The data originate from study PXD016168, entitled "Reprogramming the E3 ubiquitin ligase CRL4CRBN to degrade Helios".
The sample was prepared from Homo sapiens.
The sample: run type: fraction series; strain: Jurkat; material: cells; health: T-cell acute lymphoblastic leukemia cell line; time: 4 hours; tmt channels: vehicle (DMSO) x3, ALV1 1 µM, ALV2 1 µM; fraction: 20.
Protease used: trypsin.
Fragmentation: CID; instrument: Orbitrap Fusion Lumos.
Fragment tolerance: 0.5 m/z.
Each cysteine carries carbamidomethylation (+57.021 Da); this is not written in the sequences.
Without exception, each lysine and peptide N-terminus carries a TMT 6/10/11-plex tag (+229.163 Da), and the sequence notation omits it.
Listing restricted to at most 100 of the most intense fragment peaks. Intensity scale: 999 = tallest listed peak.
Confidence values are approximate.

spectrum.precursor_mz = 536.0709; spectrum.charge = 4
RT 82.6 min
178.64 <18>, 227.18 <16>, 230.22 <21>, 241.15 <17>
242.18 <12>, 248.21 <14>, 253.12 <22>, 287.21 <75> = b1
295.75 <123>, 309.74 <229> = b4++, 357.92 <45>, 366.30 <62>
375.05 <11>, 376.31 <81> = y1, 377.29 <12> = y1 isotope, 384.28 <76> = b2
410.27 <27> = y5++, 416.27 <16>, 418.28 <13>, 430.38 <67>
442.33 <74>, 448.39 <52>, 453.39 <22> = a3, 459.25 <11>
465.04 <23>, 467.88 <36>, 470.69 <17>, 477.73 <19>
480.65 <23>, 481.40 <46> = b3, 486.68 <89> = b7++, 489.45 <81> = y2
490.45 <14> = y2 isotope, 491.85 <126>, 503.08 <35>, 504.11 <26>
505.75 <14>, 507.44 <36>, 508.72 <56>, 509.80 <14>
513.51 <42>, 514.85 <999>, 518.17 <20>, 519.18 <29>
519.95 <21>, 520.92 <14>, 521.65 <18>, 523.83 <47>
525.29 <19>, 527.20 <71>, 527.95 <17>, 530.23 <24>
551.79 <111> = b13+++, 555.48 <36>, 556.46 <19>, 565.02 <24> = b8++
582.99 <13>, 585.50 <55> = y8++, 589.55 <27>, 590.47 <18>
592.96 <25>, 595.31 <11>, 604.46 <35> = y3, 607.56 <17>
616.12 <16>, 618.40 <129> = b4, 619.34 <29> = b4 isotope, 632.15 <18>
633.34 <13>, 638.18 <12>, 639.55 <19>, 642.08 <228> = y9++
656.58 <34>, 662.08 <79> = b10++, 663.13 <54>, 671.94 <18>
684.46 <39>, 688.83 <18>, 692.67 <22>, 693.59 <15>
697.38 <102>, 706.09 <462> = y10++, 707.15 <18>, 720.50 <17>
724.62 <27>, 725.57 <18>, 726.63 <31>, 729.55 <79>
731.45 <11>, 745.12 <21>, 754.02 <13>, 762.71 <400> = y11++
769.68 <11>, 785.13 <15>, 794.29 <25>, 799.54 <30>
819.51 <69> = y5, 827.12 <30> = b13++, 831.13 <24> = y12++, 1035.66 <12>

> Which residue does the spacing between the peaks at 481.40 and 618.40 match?
The gap equals 137.00 and corresponds to histidine (H), which has a residue mass of 137.06.

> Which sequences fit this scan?
1. GPPHLQIRPPSQDLK | firm, 99%

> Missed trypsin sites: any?
None were missed.